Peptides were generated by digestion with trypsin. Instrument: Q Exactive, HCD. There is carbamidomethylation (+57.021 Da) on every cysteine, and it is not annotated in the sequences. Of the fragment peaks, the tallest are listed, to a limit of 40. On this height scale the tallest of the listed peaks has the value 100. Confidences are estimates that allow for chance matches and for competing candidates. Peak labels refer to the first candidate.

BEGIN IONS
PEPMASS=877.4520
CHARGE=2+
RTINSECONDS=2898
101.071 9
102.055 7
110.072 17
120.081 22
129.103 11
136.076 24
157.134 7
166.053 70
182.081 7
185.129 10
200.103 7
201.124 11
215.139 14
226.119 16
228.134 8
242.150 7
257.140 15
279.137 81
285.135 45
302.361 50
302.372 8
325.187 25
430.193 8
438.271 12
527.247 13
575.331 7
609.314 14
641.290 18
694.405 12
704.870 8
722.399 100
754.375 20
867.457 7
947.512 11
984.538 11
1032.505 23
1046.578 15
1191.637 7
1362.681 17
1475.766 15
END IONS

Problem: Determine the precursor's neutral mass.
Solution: (m/z − 1.00728) × 2 = 1752.889 Da.

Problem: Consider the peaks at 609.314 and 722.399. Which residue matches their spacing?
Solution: A residue mass of 113.084, that of leucine or isoleucine (L/I), matches the observed gap of 113.085.

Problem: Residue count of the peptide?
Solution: Residues: 15.

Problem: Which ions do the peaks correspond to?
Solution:
166.053: y1 +M[Oxidation]
279.137: y2 +L
1032.505: y9
285.135: b2 +HF
609.314: b5 +PNL
722.399: b6 +L
947.512: b8 +PQ
1046.578: b9 +V
1362.681: b12 +SDN
1475.766: b13 +I
102.055: y1-CH4SO
215.139: y2-CH4SO
257.140: a2
694.405: a6
226.119: int(PQ)
228.134: int(NL)
325.187: int(PNL)
430.193: int(QVSD)
438.271: int(PNLL)
527.247: int(PQVSD)
641.290: int(PQVSDN)
101.071: imm(Q)
110.072: imm(H)
120.081: imm(F)

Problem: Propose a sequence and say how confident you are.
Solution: HFPNLLPQVSDNILM[Oxidation]
Chance of being right: 0.99